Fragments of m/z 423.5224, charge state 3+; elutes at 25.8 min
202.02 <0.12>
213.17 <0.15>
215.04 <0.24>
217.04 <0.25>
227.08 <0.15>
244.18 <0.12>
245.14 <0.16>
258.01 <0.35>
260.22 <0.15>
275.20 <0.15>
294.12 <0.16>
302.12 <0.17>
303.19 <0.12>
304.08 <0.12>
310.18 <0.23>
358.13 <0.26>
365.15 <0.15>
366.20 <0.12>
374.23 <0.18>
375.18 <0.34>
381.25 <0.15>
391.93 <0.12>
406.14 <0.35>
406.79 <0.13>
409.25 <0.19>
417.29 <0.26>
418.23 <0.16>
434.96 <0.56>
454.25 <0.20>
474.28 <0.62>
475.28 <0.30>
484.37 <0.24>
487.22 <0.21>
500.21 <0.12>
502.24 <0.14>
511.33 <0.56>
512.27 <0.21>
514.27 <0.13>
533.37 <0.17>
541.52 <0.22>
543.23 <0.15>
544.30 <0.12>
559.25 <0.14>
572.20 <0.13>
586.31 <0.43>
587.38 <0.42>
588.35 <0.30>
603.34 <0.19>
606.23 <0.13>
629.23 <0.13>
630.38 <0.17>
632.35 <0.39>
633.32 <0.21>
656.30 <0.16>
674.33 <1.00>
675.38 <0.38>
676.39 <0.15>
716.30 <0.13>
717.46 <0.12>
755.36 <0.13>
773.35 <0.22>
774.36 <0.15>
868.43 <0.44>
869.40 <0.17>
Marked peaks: y2 at 310.18 | y4 at 454.25 | y5 at 511.33 | y6 at 674.33 | y7^2+ at 406.14 | y8 at 868.43 | y8^2+ at 434.96 | y9^2+ at 484.37 | y11^2+ at 606.23 | b3 at 302.12 | y5 isotope at 512.27 | y6 isotope at 675.38 | y8 isotope at 869.40
Putative IDs:
  GEDVGHYGGSYK | 99%
Mass error: -1.2 ppm | Matched intensity: 32% | Peptide ends: one end was not made by the enzyme

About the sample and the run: Sample organism: Arabidopsis thaliana. Protein digestion was performed with trypsin. Acquisition details: instrument Orbitrap Fusion, fragmentation HCD. Expect fragment mass errors of up to 0.5 m/z.